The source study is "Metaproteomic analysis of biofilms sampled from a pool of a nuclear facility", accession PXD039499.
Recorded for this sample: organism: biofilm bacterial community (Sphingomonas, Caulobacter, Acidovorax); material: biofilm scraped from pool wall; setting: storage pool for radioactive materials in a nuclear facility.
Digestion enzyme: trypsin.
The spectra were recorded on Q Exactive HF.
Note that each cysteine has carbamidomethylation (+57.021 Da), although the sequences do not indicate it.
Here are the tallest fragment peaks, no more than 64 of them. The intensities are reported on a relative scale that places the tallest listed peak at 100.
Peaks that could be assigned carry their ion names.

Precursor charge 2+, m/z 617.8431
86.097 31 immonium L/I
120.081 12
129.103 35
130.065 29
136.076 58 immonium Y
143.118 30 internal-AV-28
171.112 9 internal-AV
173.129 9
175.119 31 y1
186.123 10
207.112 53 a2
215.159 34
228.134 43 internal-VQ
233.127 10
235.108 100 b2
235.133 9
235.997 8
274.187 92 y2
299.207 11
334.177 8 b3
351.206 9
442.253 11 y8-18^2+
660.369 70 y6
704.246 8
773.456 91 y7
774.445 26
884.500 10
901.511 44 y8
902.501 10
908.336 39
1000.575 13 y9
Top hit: YAVQITVADVR
Probability: 0.99
PTMs: none
Molecular formula: C55H91N15O17
Calculated mass: 1233.6717 Da
Mass error: -0.1 ppm
Share of listed intensity explained: 72%
Bond coverage: 6 of 10
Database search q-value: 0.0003